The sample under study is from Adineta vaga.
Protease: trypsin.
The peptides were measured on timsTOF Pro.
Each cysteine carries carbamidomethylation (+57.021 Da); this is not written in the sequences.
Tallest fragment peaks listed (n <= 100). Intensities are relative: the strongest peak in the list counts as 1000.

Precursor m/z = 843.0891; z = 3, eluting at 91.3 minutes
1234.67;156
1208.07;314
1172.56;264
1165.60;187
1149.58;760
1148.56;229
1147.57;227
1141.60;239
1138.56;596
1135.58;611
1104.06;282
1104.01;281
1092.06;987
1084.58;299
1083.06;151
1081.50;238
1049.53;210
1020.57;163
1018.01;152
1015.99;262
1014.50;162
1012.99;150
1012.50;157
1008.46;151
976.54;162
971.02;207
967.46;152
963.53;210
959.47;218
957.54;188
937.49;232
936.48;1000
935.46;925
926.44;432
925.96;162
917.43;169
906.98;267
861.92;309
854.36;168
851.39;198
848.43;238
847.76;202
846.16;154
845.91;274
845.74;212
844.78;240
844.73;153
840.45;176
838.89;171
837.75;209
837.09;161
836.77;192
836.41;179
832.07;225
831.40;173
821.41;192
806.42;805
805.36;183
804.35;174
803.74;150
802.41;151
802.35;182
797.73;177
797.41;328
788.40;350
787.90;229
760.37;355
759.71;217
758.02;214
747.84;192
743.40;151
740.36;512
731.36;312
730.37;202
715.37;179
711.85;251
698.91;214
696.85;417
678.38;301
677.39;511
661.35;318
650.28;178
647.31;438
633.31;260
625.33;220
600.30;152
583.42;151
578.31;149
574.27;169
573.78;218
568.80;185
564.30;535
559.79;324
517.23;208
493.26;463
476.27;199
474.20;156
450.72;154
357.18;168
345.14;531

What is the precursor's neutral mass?
Neutral mass = 3 × (m/z − 1.00728) = 2526.245 Da.

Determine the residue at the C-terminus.
It is lysine (K).

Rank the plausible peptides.
1. TQDPPVEHELFVSLEEIASGTTK | 99%

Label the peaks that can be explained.
345.14: b3
493.26: y5
517.23: b9(2+)
559.79: y11-NH3(2+)
564.30: y6
573.78: b10(2+)
647.31: b11(2+)
677.39: y7
696.85: b12(2+)
731.36: b13-H2O(2+)
740.36: b13(2+)
787.90: b14-H2O(2+)
788.40: y8-H2O
806.42: y8
837.09: precursor-H2O(3+)
917.43: b16-NH3(2+)
925.96: b16(2+)
935.46: y9
936.48: y17-H2O(2+)
1018.01: b18(2+)
1081.50: b20-NH3(2+)
1083.06: y20-H2O(2+)
1092.06: y20(2+)
1135.58: y11
1149.58: y21(2+)
1234.67: y12

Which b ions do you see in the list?
b3, b9, b10, b11, b12, b13, b16 and b18.

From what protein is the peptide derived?
Uncharacterized protein (XAT740_LOCUS22985, A0A814VIQ7, Adineta ricciae), residues 1090 to 1112; the same sequence is also encoded elsewhere (other genes: 4).